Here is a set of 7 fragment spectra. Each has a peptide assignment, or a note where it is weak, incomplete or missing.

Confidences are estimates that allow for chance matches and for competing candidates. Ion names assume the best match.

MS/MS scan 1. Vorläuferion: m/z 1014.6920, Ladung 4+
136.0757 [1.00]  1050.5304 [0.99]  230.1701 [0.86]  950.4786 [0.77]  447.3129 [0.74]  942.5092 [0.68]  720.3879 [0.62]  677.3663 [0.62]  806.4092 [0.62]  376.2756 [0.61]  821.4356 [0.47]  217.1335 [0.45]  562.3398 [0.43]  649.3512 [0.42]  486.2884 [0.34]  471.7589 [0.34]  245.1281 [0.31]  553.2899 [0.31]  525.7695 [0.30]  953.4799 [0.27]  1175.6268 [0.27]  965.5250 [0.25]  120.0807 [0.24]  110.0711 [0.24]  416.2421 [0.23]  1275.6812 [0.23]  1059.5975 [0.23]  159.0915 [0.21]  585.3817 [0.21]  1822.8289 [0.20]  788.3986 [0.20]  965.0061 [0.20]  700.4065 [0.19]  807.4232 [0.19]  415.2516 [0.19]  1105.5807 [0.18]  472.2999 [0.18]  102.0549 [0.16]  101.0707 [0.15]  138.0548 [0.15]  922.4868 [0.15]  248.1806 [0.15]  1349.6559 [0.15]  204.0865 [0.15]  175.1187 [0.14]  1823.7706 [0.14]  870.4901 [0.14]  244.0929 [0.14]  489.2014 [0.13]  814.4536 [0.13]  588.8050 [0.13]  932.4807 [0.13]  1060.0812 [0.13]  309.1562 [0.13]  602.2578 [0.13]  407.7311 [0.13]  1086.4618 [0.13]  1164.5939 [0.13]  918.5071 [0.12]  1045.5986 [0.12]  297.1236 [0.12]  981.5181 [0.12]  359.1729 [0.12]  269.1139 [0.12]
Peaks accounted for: 101.0707 = Imm-Q, 102.0549 = Imm-E, 120.0807 = Imm-F, 136.0757 = Imm-Y, 159.0915 = Imm-W, 217.1335 = int(PF-CO), 230.1701 = tag ion, 244.0929 = int(NE), 245.1281 = int(PF), 359.1729 = int(NPF), 376.2756 = y1, 415.2516 = b2, 447.3129 = y2, 486.2884 = b3, 489.2014 = int(PFED), 525.7695 = y7(2+), 562.3398 = y3, 602.2578 = int(PFGGNE), 649.3512 = b4, 677.3663 = y4, 720.3879 = b5, 788.3986 = y5-H2O, 806.4092 = y5, 821.4356 = b6, 922.4868 = a7, 950.4786 = b7, 953.4799 = y6, 1050.5304 = y7, 1349.6559 = y11
Assignment: (tmt)-GQAYATEWS(ph)DDESGNPFGGNEANGGANPFEDDAK(tmt)
Certainty: 0.65
Lower-ranked matches: (tmt)-GQAYATEWSDDES(ph)GNPFGGNEANGGANPFEDDAK(tmt) (prob. 0.25)
Same sequence; the site is what is uncertain.

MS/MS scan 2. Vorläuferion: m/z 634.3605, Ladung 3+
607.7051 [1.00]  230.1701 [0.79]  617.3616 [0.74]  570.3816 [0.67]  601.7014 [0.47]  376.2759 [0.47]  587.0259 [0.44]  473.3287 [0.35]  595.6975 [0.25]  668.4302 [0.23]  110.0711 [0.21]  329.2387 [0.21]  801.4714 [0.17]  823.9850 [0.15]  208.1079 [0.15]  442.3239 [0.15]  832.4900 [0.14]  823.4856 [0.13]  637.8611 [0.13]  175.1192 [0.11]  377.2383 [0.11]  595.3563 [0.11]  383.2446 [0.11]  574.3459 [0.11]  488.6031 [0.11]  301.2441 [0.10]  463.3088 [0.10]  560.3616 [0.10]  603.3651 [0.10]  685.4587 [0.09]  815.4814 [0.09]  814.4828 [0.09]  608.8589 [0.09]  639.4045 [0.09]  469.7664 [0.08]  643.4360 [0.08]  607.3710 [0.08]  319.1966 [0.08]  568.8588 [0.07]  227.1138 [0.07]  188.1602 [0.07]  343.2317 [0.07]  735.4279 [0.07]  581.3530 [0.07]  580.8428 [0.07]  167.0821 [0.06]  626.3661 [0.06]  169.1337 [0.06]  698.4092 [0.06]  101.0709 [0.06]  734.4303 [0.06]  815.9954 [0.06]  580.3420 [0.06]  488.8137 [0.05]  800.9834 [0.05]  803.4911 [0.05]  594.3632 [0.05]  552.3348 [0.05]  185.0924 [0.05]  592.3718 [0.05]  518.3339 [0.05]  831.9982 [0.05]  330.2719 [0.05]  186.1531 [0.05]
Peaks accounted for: 230.1701 = tag ion, 301.2441 = a1, 329.2387 = b1, 343.2317 = b4(2+), 376.2759 = y1, 383.2446 = b5-NH3(2+), 442.3239 = b2, 473.3287 = y2, 488.8137 = b7(2+), 570.3816 = y3, 601.7014 = p-H3PO4(3+), 617.3616 = b10-H3PO4(2+), 639.4045 = y4-H3PO4, 668.4302 = b4-NH3, 685.4587 = b4
Assignment: (tmt)-VISRPPPSTS(ph)PPK(tmt)
Certainty: 0.95

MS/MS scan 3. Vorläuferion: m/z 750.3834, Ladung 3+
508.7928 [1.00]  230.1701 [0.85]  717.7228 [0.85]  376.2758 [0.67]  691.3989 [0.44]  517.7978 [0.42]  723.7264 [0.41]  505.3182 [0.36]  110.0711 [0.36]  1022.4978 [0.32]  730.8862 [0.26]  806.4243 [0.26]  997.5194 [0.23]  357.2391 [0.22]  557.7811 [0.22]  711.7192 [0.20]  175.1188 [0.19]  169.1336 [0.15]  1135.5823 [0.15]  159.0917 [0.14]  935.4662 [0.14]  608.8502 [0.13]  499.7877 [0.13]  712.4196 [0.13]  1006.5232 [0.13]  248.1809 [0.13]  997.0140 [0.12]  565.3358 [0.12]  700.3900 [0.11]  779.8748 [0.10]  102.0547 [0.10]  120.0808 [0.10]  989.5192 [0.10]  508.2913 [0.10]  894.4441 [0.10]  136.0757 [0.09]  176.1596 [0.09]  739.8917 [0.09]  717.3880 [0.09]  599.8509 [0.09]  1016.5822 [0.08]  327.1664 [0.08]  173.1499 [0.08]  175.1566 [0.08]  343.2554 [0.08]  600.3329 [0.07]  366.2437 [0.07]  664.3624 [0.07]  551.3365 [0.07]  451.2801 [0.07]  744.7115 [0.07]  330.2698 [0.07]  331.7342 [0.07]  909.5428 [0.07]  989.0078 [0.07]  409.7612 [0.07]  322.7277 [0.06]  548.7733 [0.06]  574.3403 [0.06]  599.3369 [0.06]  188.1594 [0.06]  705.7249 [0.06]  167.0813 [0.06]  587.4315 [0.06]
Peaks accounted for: 102.0547 = Imm-E, 159.0917 = Imm-W, 230.1701 = tag ion, 322.7277 = b2(2+), 357.2391 = b3-H2O(2+), 366.2437 = b3(2+), 376.2758 = y1, 409.7612 = b4(2+), 451.2801 = b5-H3PO4(2+), 505.3182 = y2, 508.7928 = b6-H3PO4(2+), 548.7733 = b6-H2O(2+), 557.7811 = b6(2+), 565.3358 = b7-H3PO4(2+), 587.4315 = b1, 608.8502 = b8-H3PO4(2+), 691.3989 = y3, 717.7228 = p-H3PO4(3+), 730.8862 = b10-H3PO4(2+), 744.7115 = p-NH3(3+), 779.8748 = b10(2+), 806.4243 = y4, 935.4662 = y5, 1016.5822 = b6-H3PO4, 1022.4978 = y6, 1135.5823 = y7
Assignment: (tmt)-K(tmt)GSST(ph)DISEDWEK(tmt)
Certainty: 0.50
Lower-ranked matches: (tmt)-K(tmt)GS(ph)STDISEDWEK(tmt) (prob. 0.35); (tmt)-K(tmt)GSS(ph)TDISEDWEK(tmt) (prob. 0.15)
Same sequence; the site is what is uncertain.

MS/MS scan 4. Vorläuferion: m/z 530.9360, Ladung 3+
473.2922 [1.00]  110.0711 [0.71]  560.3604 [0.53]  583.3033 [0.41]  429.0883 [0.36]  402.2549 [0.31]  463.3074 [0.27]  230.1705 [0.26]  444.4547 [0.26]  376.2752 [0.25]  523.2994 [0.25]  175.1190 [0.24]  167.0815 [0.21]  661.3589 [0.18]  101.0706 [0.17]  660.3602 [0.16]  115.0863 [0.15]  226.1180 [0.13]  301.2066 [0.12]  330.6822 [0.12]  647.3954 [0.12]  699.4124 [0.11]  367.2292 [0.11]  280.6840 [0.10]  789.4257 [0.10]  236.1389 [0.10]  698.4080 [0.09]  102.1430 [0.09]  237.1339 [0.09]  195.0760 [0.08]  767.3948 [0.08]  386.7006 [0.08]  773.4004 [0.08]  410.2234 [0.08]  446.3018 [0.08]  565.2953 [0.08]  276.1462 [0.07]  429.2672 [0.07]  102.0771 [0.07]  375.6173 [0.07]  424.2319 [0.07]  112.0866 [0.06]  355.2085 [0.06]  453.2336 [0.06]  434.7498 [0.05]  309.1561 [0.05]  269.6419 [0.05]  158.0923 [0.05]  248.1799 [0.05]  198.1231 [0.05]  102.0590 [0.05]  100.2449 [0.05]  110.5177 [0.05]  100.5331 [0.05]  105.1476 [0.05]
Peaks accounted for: 110.0711 = Imm-H, 230.1705 = tag ion, 280.6840 = y3(2+), 367.2292 = b1, 376.2752 = y1, 463.3074 = y2, 560.3604 = y3, 565.2953 = b3-H2O, 583.3033 = b3, 647.3954 = y4
Assignment: (tmt)-HSEPS(ph)PSPSK(tmt)
Certainty: 0.55
Lower-ranked matches: (tmt)-HSEPSPS(ph)PSK(tmt) (prob. 0.40)
Same sequence; the site is what is uncertain.

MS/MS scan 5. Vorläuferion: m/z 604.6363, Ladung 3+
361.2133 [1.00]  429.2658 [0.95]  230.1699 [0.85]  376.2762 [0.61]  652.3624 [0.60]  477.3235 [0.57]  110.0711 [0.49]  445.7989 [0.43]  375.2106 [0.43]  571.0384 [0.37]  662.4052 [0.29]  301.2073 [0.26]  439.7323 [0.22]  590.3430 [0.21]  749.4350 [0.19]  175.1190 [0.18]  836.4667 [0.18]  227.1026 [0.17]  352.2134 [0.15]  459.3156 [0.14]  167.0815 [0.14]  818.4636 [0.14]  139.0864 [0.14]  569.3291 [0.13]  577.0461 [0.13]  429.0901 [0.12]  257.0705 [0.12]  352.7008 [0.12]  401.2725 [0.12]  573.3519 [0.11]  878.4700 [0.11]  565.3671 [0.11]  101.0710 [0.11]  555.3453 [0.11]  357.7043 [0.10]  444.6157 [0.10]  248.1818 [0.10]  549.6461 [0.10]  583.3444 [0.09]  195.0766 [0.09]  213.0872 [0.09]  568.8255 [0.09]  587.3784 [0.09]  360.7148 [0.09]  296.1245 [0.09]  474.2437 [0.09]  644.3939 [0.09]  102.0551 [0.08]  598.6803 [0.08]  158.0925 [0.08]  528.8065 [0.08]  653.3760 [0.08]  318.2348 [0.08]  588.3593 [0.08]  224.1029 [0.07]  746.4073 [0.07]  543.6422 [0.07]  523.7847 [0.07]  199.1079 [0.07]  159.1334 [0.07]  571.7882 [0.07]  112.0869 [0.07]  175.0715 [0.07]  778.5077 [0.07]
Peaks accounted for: 101.0710 = Imm-Q, 102.0551 = Imm-E, 230.1699 = tag ion, 301.2073 = b1, 376.2762 = y1, 401.2725 = a2, 429.2658 = b2, 459.3156 = y2-H2O, 477.3235 = y2, 555.3453 = a4, 583.3444 = b4, 588.3593 = y3-NH3, 644.3939 = y4-H2O, 652.3624 = b5-H3PO4, 662.4052 = y4, 749.4350 = y5, 818.4636 = y6-H2O, 836.4667 = y6
Assignment: (tmt)-AQPGS(ph)PESSGQTK(tmt)
Certainty: 0.99

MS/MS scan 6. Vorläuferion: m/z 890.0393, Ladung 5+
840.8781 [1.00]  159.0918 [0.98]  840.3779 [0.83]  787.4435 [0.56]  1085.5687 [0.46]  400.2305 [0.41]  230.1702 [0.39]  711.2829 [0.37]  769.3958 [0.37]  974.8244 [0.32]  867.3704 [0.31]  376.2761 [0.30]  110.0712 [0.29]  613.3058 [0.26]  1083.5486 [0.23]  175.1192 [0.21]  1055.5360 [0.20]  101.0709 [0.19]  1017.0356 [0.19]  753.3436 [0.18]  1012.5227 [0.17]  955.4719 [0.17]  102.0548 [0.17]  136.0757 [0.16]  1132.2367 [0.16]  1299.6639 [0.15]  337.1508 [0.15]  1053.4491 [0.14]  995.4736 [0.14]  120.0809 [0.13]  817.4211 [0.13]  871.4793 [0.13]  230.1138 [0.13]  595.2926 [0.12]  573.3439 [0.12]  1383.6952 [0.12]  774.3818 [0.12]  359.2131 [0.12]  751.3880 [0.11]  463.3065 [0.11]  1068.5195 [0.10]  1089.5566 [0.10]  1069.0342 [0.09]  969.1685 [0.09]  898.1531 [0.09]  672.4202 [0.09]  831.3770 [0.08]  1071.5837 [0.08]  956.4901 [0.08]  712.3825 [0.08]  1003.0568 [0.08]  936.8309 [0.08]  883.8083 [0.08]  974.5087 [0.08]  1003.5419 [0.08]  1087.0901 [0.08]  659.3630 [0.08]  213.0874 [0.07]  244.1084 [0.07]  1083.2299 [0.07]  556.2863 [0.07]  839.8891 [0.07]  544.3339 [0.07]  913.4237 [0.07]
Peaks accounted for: 101.0709 = Imm-Q, 102.0548 = Imm-E, 110.0712 = Imm-H, 159.0918 = Imm-W, 175.1192 = y1, 213.0874 = int(DP), 230.1138 = int(TQ), 230.1702 = tag ion, 244.1084 = int(WG), 359.2131 = b1, 400.2305 = y3, 556.2863 = y5-H3PO4, 573.3439 = b3, 613.3058 = y6-H3PO4, 672.4202 = b4, 711.2829 = y6, 712.3825 = y7-H3PO4, 769.3958 = y8-H3PO4, 787.4435 = b5, 867.3704 = y8, 955.4719 = y9-H3PO4, 974.8244 = b25(3+), 1012.5227 = b26(3+), 1017.0356 = b17(2+), 1053.4491 = y9, 1055.5360 = b27(3+), 1085.5687 = b18(2+), 1299.6639 = b11
Assignment: (tmt)-ELTVDPTAAGDVRPIMHHPPSQIDDLETQWGVGSS(ph)PQR
Certainty: 0.90
Lower-ranked matches: (tmt)-ELTVDPTAAGDVRPIMHHPPSQIDDLETQWGVGS(ph)SPQR (prob. 0.10)
Same sequence; the site is what is uncertain.

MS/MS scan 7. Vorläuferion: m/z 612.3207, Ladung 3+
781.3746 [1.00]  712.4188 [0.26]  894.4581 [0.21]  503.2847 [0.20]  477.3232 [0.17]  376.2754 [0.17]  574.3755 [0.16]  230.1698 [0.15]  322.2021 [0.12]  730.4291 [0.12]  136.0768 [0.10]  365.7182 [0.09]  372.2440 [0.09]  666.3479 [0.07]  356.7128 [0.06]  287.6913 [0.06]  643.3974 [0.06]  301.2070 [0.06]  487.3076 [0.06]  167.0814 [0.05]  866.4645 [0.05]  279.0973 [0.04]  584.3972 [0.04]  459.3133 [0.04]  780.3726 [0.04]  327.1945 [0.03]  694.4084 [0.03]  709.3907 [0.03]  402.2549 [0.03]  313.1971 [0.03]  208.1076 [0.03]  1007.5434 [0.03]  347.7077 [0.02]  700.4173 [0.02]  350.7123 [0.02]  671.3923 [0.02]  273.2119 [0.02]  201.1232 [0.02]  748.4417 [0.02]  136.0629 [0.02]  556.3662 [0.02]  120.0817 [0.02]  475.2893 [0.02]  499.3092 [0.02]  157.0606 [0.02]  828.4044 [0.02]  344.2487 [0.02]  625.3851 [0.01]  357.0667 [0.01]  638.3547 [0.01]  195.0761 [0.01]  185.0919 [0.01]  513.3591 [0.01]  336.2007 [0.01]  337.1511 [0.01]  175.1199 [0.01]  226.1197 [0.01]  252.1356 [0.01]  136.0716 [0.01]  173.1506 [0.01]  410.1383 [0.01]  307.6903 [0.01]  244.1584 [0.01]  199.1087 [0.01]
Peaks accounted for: 136.0768 = Imm-Y, 199.1087 = int(PT), 201.1232 = int(IS), 230.1698 = tag ion, 273.2119 = a1, 279.0973 = int(YD), 287.6913 = y3(2+), 301.2070 = b1, 322.2021 = y4-H3PO4(2+), 344.2487 = a2, 365.7182 = y5-H3PO4(2+), 372.2440 = b2, 376.2754 = y1, 410.1383 = int(MYD), 459.3133 = y2-H2O, 475.2893 = a3, 477.3232 = y2, 503.2847 = b3, 556.3662 = y3-H2O, 574.3755 = y3, 638.3547 = a4, 643.3974 = y4-H3PO4, 666.3479 = b4, 730.4291 = y5-H3PO4, 781.3746 = b5, 828.4044 = y5, 866.4645 = a6, 894.4581 = b6, 1007.5434 = b7
Assignment: (tmt)-AAMYDIISS(ph)PTK(tmt)
Certainty: 0.98

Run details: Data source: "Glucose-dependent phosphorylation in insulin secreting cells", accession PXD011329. In terms of species, the sample is from Rattus norvegicus. Protease used: trypsin. Tandem mass spectra were obtained on LTQ Orbitrap Elite.